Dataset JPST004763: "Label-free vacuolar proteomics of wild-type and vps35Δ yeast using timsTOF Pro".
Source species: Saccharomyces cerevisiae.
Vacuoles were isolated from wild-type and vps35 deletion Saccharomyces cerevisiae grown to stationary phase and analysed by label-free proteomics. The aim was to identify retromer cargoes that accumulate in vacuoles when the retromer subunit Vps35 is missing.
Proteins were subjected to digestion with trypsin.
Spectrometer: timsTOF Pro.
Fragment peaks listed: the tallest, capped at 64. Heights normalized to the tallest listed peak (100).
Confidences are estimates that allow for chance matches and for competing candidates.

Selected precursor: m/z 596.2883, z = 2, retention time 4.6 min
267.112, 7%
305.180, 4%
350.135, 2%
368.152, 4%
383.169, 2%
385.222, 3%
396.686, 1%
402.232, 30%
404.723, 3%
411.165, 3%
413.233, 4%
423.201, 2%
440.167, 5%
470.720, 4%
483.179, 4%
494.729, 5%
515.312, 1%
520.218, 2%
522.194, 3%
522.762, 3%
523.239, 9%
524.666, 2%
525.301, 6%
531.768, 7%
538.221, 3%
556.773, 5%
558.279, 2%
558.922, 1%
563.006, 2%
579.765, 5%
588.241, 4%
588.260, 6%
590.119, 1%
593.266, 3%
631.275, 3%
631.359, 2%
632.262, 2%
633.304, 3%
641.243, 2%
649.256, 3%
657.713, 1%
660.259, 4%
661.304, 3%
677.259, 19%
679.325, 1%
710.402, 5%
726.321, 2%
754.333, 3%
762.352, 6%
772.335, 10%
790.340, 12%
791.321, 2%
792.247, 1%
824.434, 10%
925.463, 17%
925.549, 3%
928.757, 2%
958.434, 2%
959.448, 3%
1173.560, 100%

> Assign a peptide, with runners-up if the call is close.
EHTDGHIPASK
Confidence in the match: secure, 99%

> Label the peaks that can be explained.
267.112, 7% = b2
305.180, 4% = y3
350.135, 2% = ?
368.152, 4% = b3
383.169, 2% = ?
385.222, 3% = ?
396.686, 1% = ?
402.232, 30% = y4
404.723, 3% = ?
411.165, 3% = ?
413.233, 4% = ?
423.201, 2% = ?
440.167, 5% = ?
470.720, 4% = b9-H2O²⁺
483.179, 4% = b4
494.729, 5% = ?
515.312, 1% = y5
520.218, 2% = ?
522.194, 3% = b5-H2O
522.762, 3% = y10-H2O²⁺
523.239, 9% = b10²⁺
524.666, 2% = ?
525.301, 6% = ?
531.768, 7% = y10²⁺
538.221, 3% = ?
556.773, 5% = ?
558.279, 2% = ?
558.922, 1% = ?
563.006, 2% = ?
579.765, 5% = ?
588.241, 4% = ?
588.260, 6% = ?
590.119, 1% = ?
593.266, 3% = ?
631.275, 3% = ?
631.359, 2% = ?
632.262, 2% = ?
633.304, 3% = ?
641.243, 2% = ?
649.256, 3% = ?
657.713, 1% = ?
660.259, 4% = ?
661.304, 3% = ?
677.259, 19% = b6
679.325, 1% = ?
710.402, 5% = ?
726.321, 2% = ?
754.333, 3% = ?
762.352, 6% = a7
772.335, 10% = b7-H2O
790.340, 12% = b7
791.321, 2% = ?
792.247, 1% = ?
824.434, 10% = y8
925.463, 17% = y9
925.549, 3% = ?
928.757, 2% = ?
958.434, 2% = b9
959.448, 3% = ?
1173.560, 100% = ?

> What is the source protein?
Single-stranded nucleic acid-binding protein (SBP1, P10080), residues 73 to 83.

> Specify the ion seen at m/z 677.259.
The ion b6 gives the peak at m/z 677.259; it corresponds to the first 6 residues (EHTDGH), charge 1+.

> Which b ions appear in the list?
b2, b3, b4, b6, b7, b9 and b10.